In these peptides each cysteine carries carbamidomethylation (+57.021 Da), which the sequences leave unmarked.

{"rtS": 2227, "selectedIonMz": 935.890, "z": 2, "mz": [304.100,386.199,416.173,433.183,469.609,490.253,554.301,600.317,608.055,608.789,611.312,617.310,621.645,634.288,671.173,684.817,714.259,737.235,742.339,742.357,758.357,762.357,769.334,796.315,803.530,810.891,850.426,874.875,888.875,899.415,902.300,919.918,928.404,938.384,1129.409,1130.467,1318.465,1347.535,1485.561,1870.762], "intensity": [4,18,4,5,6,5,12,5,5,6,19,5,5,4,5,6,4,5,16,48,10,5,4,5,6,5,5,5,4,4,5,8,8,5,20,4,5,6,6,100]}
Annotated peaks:
mz,ion
386.199,b4
554.301,b6
611.312,b7
714.259,y7
742.357,b8
1129.409,y12
1485.561,y16
1870.762,precursor
Peptide: KDAAPAGMPGGM(ox)GGMGGMDF
Estimated probability: 70%
Lower-ranked matches: KDAAPAGMPGGMGGM(ox)GGMDF (10%); KDAAPAGMPGGMGGMGGM(ox)DF (10%)
Same sequence; the site is what is uncertain.
Source protein: Chaperonin GroEL (groEL, P0CB35) | Position in protein: 527-546

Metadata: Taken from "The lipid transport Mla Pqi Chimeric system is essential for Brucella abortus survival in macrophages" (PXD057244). The sample was obtained from Brucella abortus. Sample details: material: cell lysate; extract: Strep-tag affinity pull-down of MpcA (MagStrep XT beads). The protein sample was treated with trypsin for digestion. Spectra were acquired on timsTOF Pro.